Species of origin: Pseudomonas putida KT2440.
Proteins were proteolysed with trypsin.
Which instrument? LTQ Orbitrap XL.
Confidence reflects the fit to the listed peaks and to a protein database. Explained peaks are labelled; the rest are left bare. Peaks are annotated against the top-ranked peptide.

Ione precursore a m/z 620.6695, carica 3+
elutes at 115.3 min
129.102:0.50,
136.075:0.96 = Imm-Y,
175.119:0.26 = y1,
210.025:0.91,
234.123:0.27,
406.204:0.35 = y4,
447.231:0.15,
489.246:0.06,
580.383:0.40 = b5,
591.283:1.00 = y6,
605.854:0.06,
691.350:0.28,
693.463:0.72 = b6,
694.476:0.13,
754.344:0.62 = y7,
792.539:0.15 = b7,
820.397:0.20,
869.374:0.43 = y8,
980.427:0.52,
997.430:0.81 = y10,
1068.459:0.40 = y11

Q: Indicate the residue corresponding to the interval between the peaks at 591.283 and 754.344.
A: The match is tyrosine (Y): gap 163.061, residue mass 163.063.

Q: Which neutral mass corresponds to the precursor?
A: 1858.987 Da, calculated as (m/z − 1.00728) × 3.

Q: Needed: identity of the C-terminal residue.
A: Arginine [R].

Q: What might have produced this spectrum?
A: KQPLIIVAGADYGQGSSR - 0.99